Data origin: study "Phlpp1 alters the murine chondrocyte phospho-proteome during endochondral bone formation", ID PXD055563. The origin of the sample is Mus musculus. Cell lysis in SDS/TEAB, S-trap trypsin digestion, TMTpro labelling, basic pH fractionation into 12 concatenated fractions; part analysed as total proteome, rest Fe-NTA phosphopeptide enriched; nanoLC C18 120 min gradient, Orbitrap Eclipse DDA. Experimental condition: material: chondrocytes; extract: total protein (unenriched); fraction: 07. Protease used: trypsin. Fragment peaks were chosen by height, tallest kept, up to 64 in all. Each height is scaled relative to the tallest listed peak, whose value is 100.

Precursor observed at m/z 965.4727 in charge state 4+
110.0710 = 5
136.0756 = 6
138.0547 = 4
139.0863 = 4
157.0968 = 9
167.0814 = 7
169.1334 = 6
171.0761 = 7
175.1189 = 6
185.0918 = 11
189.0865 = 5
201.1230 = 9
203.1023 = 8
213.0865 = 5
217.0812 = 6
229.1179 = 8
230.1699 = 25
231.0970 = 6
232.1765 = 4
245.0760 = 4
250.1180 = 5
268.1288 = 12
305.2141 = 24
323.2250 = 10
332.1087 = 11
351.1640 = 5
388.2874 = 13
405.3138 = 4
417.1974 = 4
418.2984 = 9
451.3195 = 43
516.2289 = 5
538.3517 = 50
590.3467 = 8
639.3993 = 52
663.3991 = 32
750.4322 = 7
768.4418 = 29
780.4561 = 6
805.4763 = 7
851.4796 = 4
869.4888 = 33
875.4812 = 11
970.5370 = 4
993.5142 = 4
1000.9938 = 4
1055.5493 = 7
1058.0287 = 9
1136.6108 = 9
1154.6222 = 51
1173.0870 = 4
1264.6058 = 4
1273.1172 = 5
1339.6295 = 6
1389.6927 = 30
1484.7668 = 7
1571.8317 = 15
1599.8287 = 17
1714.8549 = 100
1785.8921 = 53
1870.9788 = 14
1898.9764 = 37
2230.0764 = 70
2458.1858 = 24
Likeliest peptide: TEK[TMTpro]PDQDRDPIDALSEDLDSC[Carbamidomethyl]PSTTETSK[TMTpro]
Est. probability: 99%
Calculated mass: 3857.8610 Da | Precursor error: +0.2 ppm | Intensity explained: 83% | Bonds covered: 20 of 28 | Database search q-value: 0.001 | From protein: Calpastatin (Cast, P51125) | Position in protein: 716-744 | Protein's organism: Mus musculus | Observed mass: 3857.862 Da | Residues whose order the peaks leave open: T1-E2, P4-D5, Q6-D9, P10-I11, L18-D19, P22-S23
Interpreted peaks:
110.0710 = 5 n/a
136.0756 = 6 n/a
138.0547 = 4 n/a
139.0863 = 4 n/a
157.0968 = 9 internal-PS-CO
167.0814 = 7 internal-PS-H2O
169.1334 = 6 n/a
171.0761 = 7 internal-ST-H2O
175.1189 = 6 n/a
185.0918 = 11 internal-PS
189.0865 = 5 internal-ST
201.1230 = 9 internal-LS
203.1023 = 8 a2
213.0865 = 5 b2-H2O
217.0812 = 6 internal-SE
229.1179 = 8 internal-ID
230.1699 = 25 n/a
231.0970 = 6 b2
232.1765 = 4 n/a
245.0760 = 4 internal-ED
250.1180 = 5 n/a
268.1288 = 12 n/a
305.2141 = 24 cleaved tag
323.2250 = 10 n/a
332.1087 = 11 internal-SED
351.1640 = 5 n/a
388.2874 = 13 n/a
405.3138 = 4 n/a
417.1974 = 4 n/a
418.2984 = 9 n/a
451.3195 = 43 y1
516.2289 = 5 internal-PSTTE
538.3517 = 50 y2
590.3467 = 8 n/a
639.3993 = 52 y3
663.3991 = 32 b3
750.4322 = 7 y4-H2O
768.4418 = 29 y4
780.4561 = 6 n/a
805.4763 = 7 n/a
851.4796 = 4 y5-H2O
869.4888 = 33 y5
875.4812 = 11 b5
970.5370 = 4 y6
993.5142 = 4 b15++
1000.9938 = 4 n/a
1055.5493 = 7 n/a
1058.0287 = 9 b16++
1136.6108 = 9 y8-H2O
1154.6222 = 51 y8
1173.0870 = 4 n/a
1264.6058 = 4 b20-NH3++
1273.1172 = 5 b20++
1339.6295 = 6 n/a
1389.6927 = 30 b9
1484.7668 = 7 n/a
1571.8317 = 15 a11
1599.8287 = 17 b11
1714.8549 = 100 b12
1785.8921 = 53 b13
1870.9788 = 14 a14
1898.9764 = 37 b14
2230.0764 = 70 b17
2458.1858 = 24 b19